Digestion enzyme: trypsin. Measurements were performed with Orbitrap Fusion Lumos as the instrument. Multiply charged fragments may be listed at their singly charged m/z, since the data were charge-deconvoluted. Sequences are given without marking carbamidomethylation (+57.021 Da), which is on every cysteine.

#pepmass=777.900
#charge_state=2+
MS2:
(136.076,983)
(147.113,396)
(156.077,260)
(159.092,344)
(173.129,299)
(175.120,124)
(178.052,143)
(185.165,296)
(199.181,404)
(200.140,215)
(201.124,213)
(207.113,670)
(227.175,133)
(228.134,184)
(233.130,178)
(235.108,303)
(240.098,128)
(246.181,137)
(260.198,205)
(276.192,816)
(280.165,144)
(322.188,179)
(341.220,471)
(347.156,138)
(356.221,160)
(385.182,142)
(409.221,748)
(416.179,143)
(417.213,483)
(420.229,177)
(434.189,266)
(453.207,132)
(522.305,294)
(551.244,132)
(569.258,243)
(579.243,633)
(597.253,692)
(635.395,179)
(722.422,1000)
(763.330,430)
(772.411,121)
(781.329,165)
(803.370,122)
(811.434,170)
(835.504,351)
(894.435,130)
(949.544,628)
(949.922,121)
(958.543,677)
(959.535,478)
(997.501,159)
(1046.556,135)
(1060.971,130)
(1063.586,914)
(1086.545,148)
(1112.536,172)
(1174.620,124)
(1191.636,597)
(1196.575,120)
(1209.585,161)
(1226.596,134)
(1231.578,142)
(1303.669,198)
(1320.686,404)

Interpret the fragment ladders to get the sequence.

Precursor neutral mass is 1553.785 Da (m/z 777.900, charge state 2+).

From the C-terminus, the y series, with water plus one proton (19.018) as its origin:
y1 175.120: +156.102 = R
y2 322.188: +147.068 = F
y3 409.221: +87.033 = S
y4 522.305: +113.084 = L/I
y5 635.395: +113.090 = L/I
y6 722.422: +87.027 = S
y7 835.504: +113.082 = L/I
y8 949.544: +114.040 = N
y9 1063.586: +114.042 = N
y10 1191.636: +128.050 = Q
y11 1320.686: +129.050 = E
Delta (MH+ - last y): 234.11 = a gap, perhaps A + Y, or F + S, or H + P

Sequence with mass gaps: <gap 234.11>EQNNLSLLSFR. Any L could be I.

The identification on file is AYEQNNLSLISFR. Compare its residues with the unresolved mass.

AY weighs 234.100, for the gap of 234.11.
Peptide mass: 1553.784 Da (calculated).

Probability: 0.99
Fragment matches: 722.42 (y6), 136.08 (imm(Y)), 1063.59 (y9), 409.22 (y3), 207.11 (a2), 949.54 (y8), 1191.64 (y10), 1320.69 (y11), 835.50 (y7), 235.11 (b2), 522.31 (y4), 1303.67 (y11-NH3), 322.19 (y2), 635.40 (y5), 1046.56 (y9-NH3), 175.12 (y1), 1174.62 (y10-NH3)